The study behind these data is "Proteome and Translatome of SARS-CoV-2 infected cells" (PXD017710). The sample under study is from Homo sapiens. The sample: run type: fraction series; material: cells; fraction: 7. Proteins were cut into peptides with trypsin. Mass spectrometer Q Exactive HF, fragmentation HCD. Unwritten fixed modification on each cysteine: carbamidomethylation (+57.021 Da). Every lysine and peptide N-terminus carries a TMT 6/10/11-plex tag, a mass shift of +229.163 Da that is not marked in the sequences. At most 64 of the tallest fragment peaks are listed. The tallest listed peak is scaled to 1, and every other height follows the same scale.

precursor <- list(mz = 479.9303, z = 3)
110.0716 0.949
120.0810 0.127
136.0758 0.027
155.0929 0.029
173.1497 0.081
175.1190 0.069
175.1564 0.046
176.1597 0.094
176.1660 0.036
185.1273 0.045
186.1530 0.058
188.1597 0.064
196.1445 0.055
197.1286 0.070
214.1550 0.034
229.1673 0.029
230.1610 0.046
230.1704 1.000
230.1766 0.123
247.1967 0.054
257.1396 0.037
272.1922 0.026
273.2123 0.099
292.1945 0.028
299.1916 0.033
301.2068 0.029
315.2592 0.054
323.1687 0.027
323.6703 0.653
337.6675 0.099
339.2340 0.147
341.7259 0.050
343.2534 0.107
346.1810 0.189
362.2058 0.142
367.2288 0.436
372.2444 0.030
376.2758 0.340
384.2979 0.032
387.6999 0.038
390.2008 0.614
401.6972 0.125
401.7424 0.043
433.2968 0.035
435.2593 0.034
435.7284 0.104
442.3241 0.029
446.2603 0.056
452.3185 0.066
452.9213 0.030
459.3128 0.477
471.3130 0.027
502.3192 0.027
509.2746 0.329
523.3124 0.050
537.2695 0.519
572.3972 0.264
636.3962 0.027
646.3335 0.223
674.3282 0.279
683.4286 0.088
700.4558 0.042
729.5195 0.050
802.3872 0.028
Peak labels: 110.0716 immonium H, 120.0810 immonium F, 230.1704 whole tag, 337.6675 b3²⁺, 362.2058 a1, 376.2758 y1, 390.2008 b1, 401.6972 b4²⁺, 459.3128 y2-CH4SO, 509.2746 a2, 523.3124 y2, 537.2695 b2, 572.3972 y3-CH4SO, 636.3962 y3, 646.3335 a3, 674.3282 b3, 700.4558 y4-CH4SO, 802.3872 b4
Best candidate: CFHQLM[+15.9949]K
ID confidence: 0.99
Precursor error: +1.2 ppm | Share of listed intensity explained: 61% | Bond coverage: 6 of 6 | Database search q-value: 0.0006 | From protein: Thymidylate kinase (DTYMK, P23919) | Species: Homo sapiens | Precursor neutral mass: 1436.769 Da | Order taken from the database: none